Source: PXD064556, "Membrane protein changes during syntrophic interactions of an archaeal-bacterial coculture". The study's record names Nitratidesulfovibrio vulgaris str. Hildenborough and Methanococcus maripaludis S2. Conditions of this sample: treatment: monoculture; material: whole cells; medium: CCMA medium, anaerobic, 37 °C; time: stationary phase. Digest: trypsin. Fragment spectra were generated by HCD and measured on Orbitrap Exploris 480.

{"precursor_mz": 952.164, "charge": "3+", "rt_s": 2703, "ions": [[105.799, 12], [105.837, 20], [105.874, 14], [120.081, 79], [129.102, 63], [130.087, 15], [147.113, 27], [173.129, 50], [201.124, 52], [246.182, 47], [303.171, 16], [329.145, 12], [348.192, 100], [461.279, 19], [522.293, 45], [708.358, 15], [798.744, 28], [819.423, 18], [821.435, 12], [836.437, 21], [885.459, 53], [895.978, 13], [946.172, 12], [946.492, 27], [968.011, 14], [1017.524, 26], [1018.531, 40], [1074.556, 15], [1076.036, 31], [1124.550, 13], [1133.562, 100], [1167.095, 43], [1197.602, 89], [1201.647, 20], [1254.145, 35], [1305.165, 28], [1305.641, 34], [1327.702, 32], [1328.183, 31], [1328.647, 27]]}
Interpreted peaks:
ion	m/z
b3	348.192
y20^2	1133.562
y21^2	1197.602
Imm-F	120.081
y1-H2O	129.102
y23^3	885.459
b2	201.124
a2	173.129
y2	246.182
y4	522.293
b21^2	1167.095
y18^2	1018.531
y22^2	1254.145
y19^2	1076.036
b23^2	1305.165
y1	147.113
prec-NH3^3	946.492
b18^2	1017.524
y22^3	836.437
b4	461.279
b7	819.423
y6	708.358
y1-NH3	130.087
y17^2	968.011
b16^2	895.978
y20-H2O^2	1124.550
y7	821.435
Best hit: SLFLKDDTGSIRGTLWNELADFEVK (prob. 99%)
Mods: none
Chemical formula: C129H200N32O41
Theoretical neutral mass: 2853.4549 Da
Share of listed intensity explained: 80%
Bond coverage: 13 of 24
Protein match: Replication protein A (rpa, Q6LYF9)